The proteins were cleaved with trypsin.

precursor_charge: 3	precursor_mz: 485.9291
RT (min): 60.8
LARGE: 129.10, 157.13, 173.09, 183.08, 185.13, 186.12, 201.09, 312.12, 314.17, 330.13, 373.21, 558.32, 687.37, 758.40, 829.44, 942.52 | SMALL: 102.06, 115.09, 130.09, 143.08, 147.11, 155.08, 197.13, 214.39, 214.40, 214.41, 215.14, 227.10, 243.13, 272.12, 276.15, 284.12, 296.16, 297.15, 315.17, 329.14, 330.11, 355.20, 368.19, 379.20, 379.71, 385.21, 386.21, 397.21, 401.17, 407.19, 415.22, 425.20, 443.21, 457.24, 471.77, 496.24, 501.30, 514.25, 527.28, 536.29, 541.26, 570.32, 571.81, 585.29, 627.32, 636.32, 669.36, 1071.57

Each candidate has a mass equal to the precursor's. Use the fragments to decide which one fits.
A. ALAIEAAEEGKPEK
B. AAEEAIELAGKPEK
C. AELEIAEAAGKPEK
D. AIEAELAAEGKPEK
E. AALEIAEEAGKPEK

D - AIEAELAAEGKPEK.

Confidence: 0.99
Ions assigned:
102.06	Imm-E
115.09	int(AA-CO)
129.10	y_1-H2O
130.09	y_1-NH3
143.08	int(AA)
147.11	y_1
157.13	a_2
173.09	int(EA-CO)
183.08	int(EA-H2O)
185.13	b_2
186.12	int(GK)
201.09	int(EA)
215.14	int(IE-CO)
227.10	int(PE)
243.13	int(IE)
272.12	int(AAE)
276.15	y_2
296.16	b_3-H2O
297.15	int(EGK-H2O)
312.12	int(EAE-H2O)
314.17	b_3
315.17	int(EGK)
329.14	int(AAEG)
330.13	int(EAE)
355.20	y_3-H2O
373.21	y_3
379.71	y_7²⁺
385.21	b_4
386.21	int(AEGK)
415.22	y_8²⁺
443.21	int(IEAE)
471.77	y_9²⁺
496.24	b_5-H2O
501.30	y_4
514.25	b_5
527.28	y_10-H2O²⁺
536.29	y_10²⁺
558.32	y_5
571.81	y_11²⁺
627.32	y_12-H2O²⁺
636.32	y_12²⁺
669.36	y_6-H2O
687.37	y_6
758.40	y_7
829.44	y_8
942.52	y_9
1071.57	y_10